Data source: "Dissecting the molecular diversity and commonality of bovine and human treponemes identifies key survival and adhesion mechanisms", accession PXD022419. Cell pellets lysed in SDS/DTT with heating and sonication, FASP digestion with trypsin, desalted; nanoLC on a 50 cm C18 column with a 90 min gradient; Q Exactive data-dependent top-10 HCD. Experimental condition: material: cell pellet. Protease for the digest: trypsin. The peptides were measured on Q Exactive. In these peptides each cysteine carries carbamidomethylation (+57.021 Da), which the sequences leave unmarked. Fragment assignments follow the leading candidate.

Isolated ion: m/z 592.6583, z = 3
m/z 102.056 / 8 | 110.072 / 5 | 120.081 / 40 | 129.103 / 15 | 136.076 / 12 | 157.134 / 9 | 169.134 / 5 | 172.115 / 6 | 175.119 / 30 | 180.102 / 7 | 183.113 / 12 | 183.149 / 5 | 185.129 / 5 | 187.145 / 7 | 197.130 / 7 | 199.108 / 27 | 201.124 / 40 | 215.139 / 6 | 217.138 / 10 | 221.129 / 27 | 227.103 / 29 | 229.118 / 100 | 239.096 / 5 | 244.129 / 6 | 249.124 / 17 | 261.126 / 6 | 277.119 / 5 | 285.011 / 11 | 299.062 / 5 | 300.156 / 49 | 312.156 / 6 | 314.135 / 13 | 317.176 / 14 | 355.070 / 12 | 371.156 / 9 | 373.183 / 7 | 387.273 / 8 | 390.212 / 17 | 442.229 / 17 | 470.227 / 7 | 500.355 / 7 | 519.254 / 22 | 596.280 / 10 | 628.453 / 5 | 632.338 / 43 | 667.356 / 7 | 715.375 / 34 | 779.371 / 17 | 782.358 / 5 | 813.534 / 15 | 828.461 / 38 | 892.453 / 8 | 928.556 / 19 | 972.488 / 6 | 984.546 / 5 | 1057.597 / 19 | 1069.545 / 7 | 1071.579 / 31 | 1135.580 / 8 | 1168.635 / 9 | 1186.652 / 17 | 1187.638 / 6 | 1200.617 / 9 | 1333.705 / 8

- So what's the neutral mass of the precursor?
  It comes to 1774.953 Da, via (m/z − 1.00728) × 3.

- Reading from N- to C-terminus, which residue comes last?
  R, that is, arginine.

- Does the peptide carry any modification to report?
  No modifications to list.

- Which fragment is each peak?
  175.119	y(1) +R
387.273	y(3) +IV
500.355	y(4) +L
628.453	y(5) +K
813.534	y(7) +AN
928.556	y(8) +D
1057.597	y(9) +E
1186.652	y(10) +E
1333.705	y(11) +F
667.356	y(11)^2
229.118	b(2) +ID
1168.635	y(10)-18
201.124	a(2)
102.056	imm(E)
120.081	imm(F)

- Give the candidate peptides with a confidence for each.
    IDITFEEDANKLIVR, 0.99
Further peaks fit a co-eluting peptide: IDALPESGVLM(+15.99)LENTR (3+, m/z 591.98): b(3) 300.156, y(3) 390.212, y(4) 519.254, y(5) 632.338, y(6) 779.371, y(7) 892.453, y(10) 1135.580